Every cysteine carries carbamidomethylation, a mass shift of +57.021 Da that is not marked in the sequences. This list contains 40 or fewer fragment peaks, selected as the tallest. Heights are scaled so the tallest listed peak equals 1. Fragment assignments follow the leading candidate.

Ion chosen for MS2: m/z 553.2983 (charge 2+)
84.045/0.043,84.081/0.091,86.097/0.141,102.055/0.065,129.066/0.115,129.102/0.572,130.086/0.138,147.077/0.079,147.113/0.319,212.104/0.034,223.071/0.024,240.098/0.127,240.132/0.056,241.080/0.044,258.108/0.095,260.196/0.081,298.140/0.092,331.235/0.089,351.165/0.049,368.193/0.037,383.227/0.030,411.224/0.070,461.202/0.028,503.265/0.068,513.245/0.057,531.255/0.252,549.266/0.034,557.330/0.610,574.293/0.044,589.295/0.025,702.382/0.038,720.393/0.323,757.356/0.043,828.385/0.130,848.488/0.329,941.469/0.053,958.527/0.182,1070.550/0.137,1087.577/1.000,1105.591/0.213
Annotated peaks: 84.045: immonium E-18, 84.081: immonium K-17, 86.097: immonium L/I, 102.055: a1, 129.102: y1-18, 130.086: y1-17, 147.113: y1, 240.098: b2-18, 241.080: b2-17, 258.108: b2, 260.196: y2, 298.140: int(PEA), 331.235: y3, 368.193: b3-18, 411.224: int(PEAI), 461.202: int(YPEA), 531.255: b4-18, 549.266: b4, 557.330: y5, 702.382: y6-18, 720.393: y6, 757.356: b6-18, 828.385: b7-18, 848.488: y7, 941.469: b8-18, 958.527: y8-18, 1105.591: p
Best candidate: EQKYPEAIK
How sure: 99%
PTMs: none
Formula: C50H80N12O16
Mass error: +0.5 ppm
Matched intensity: 71%
Cleavages seen: 6 of 8
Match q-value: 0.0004
Residues the ladder does not order: E1-Q2, P5-E6

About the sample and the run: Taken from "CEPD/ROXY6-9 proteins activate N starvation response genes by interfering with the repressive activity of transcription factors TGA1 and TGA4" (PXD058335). This one is from Arabidopsis thaliana. The sample: strain: Col-0; material: root; treatment: biotin 150 µM, 1 h; extract: streptavidin pull-down of biotinylated proteins. Protein digestion was performed with trypsin. Instrument used: Q Exactive HF. These are deconvoluted peaks, so an ion of higher charge, the precursor included, can appear at its 1+ m/z.